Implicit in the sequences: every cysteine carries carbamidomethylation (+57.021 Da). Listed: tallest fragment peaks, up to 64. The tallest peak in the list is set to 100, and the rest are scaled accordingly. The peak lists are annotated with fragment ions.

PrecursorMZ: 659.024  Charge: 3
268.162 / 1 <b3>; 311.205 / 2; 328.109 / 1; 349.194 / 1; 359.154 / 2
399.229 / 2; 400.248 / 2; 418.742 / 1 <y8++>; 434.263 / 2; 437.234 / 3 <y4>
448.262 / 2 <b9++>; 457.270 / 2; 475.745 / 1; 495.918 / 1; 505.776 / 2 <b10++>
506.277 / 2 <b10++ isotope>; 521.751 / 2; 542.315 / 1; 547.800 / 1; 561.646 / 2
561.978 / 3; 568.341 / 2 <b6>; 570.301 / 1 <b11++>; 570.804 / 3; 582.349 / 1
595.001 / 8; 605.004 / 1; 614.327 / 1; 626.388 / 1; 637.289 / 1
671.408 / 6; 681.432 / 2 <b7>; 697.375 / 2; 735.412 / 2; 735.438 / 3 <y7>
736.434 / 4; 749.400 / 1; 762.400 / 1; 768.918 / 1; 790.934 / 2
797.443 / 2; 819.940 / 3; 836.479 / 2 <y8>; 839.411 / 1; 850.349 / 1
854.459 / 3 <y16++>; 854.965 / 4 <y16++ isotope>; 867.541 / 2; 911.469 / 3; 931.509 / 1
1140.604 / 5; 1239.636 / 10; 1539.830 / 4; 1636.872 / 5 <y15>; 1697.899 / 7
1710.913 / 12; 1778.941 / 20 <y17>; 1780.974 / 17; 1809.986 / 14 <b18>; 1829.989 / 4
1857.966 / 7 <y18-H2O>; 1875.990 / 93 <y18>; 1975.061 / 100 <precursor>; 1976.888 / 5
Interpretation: VPAATKIDVDETGKITGLF (confidence 99%)
Modified residues: none | Formula: C89H147N21O29 | Intensity explained: 66% | Measured neutral mass: 1974.050 Da | Stretches of unproven order: T5-K6, D8-V9, G13-I15, T16-L18

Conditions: The protease here was trypsin.